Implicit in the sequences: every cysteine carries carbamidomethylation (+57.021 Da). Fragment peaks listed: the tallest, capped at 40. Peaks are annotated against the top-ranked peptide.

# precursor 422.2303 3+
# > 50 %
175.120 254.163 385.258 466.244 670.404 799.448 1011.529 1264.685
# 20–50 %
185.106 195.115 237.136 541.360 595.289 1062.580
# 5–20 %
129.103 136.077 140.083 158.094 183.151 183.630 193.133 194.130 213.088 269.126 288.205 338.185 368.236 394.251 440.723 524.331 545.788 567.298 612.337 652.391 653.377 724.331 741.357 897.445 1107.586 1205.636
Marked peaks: y1 (175.12); y2 (288.21); y3 (385.26); y3^2 (193.13); y4 (541.36); y5 (670.40); y6 (799.45); y8 (1011.53); b2 (254.16); b4 (466.24); b5 (595.29); b6 (724.33); b7^2 (440.72); b9^2 (545.79); y1-17 (158.09); y3-17 (368.24); y4-17 (524.33); y5-18 (652.39); y5-17 (653.38); y7-17 (897.45); b2-17 (237.14); prec (1264.69); int. PD (213.09)
Proposed peptide: PRPDEERPLR
Reliability: very strong, 99%
Other candidates: nothing close
PTMs: none
Elemental formula: C53H89N19O17
Share of listed intensity explained: 77%
Bonds covered: 7 of 9
Protein: RAS protein activator like-3 (RASAL3, Q86YV0)
Position in protein: 800-809

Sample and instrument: The sample analysed here came from Homo sapiens. Proximity-labelling proteomics to find proteins interacting with the Kv1.3 potassium channel in Jurkat T cells. TurboID was fused to the N or C terminus of Kv1.3, or to a C-terminal fusion lacking the PDZ-binding motif, and stably expressed. Biotinylated proteins (streptavidin pull-down) and whole-cell proteomes were compared with untransduced control cells (n=3 per group). Sample conditions: strain: Jurkat clone E6-1; material: cells; medium: RPMI-1640 with 10% FBS. Proteins were proteolysed with trypsin. The instrument in this experiment was Q Exactive. The software merged each recognised isotope cluster into one peak at charge 1.